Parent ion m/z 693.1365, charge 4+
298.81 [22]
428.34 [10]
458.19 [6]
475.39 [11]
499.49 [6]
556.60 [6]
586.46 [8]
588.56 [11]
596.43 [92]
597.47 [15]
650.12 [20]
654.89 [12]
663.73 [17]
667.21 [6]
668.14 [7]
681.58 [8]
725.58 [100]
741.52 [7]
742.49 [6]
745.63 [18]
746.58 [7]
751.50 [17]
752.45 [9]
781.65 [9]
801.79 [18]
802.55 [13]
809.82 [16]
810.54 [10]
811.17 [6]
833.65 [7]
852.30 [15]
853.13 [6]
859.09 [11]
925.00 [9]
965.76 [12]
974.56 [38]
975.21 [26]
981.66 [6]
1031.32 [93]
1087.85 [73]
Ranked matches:
1. VTGHLGSDQLADAVKGADLVLIPAGVPR, probability 90%
Modifications: none | Elemental formula: C122H205N35O38 | Calculated mass: 2768.5185 Da | Error: -0.6 ppm | Source protein: Malate dehydrogenase, mitochondrial (CGI_10015004, K1R4Z3) | Species: Magallana gigas | Precursor neutral mass: 2768.517 Da | Order taken from the database: V1-A17, D18-L19, G25-V26, P27-R28
Fragment annotation:
b22+++: 725.58
b21++: 1031.32
y6+: 596.43
b22++: 1087.85
b20++: 974.56
y6++: 298.81
b20+++: 650.12
y6+ M+1: 597.47
b20-H2O++: 965.76
y4+: 428.34
b24+++: 781.65
b19++: 925.00
b26+++: 833.65
y5+: 499.49
b17++: 811.17

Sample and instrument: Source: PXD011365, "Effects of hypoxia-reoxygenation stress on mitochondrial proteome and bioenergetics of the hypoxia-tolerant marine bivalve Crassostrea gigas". The analysed material came from Magallana gigas. Sample details: material: gill mitochondria. Cleaved with trypsin. Precursor fragmentation: CID. Fragment tolerance: 0.5 m/z.